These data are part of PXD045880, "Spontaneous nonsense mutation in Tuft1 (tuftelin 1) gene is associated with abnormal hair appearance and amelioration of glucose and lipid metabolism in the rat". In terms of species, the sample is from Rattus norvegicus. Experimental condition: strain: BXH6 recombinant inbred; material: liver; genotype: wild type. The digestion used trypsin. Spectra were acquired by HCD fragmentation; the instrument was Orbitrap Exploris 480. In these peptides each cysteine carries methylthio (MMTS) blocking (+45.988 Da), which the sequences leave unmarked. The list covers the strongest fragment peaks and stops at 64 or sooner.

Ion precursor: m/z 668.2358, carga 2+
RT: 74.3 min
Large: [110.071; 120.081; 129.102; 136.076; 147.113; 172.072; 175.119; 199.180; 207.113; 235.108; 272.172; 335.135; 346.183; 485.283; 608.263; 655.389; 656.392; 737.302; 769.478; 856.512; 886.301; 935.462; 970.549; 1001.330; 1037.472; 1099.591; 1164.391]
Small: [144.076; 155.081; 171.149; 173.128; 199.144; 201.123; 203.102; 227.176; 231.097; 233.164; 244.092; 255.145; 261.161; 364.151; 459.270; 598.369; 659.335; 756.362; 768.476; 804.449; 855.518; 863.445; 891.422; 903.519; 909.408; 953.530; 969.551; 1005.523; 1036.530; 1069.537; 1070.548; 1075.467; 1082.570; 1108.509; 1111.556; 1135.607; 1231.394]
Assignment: NGYDCECLGGGR (0.99)
Formula: C50H78N16O19S4; Mass error: +4.4 ppm; Intensity explained: 29%; Protein match: 14 kDa phosphohistidine phosphatase (Phpt1, A6JT83); Position in protein: 66-77; Organism: Rattus norvegicus; Neutral mass: 1334.457 Da; Residues whose order the peaks leave open: N1-G2
Peak annotations:
136.076  immonium Y
144.076  a2
172.072  b2
175.119  y1
335.135  b3
346.183  y4
459.270  y5
608.263  y6
737.302  y7
886.301  y8
1001.330  y9
1164.391  y10
Likely co-fragmented peptide: SFENSLGINVPR (2+, m/z 666.85): b2 235.108, y2 272.172, b3 364.151, y4 485.283, y5 598.369, y6 655.389, y7 768.476, y9 969.551